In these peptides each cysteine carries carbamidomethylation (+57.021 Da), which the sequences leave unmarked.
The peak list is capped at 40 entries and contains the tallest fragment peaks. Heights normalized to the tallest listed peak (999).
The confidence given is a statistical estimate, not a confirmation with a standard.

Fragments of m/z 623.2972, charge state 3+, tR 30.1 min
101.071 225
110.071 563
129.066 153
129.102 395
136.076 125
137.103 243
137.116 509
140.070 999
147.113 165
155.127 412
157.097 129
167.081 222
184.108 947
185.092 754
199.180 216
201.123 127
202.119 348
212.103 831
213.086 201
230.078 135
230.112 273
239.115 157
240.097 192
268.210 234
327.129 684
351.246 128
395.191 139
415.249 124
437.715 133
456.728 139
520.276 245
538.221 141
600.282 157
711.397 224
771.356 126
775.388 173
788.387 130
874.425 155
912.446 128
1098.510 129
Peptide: QTPNDLTGEHSCIM(+15.99)LK(+8.01) (99%)
Modified residues: oxidation on M14 and a heavy SILAC label on K16
Backbone bonds with an ion: 8 of 15
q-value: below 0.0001
Protein match: RNA cytidine acetyltransferase (NAT10, Q9H0A0)
Organism: Homo sapiens
Residues whose order the peaks leave open: Q1-T2, N4-L6, G8-E9, S11-M14
Ions assigned: [(101.071, "a1"), (110.071, "imm H"), (137.116, "y1-H2O"), (155.127, "y1"), (202.119, "a2"), (212.103, "b2-H2O"), (213.086, "b2-NH3"), (230.112, "b2"), (268.210, "y2"), (327.129, "int. PND"), (351.246, "y3-CH4SO"), (456.728, "y7²⁺"), (538.221, "b5-H2O"), (600.282, "y10²⁺"), (771.356, "y13²⁺"), (775.388, "y6"), (912.446, "y7"), (1098.510, "y9")]

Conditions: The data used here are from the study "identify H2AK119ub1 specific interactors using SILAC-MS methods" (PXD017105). This sample is of Homo sapiens origin. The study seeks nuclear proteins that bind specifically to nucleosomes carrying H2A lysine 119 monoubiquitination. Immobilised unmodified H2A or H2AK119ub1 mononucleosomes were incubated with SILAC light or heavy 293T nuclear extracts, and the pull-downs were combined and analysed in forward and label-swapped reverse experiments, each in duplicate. Sample conditions: strain: HEK293T; material: nuclear extract pull-down; extract: mononucleosome pull-down, in-gel digest; bait: H2AK119ub1 mononucleosome and unmodified H2A mononucleosome mixed. Digested with trypsin. The spectra come from Q Exactive, and fragmentation was by HCD.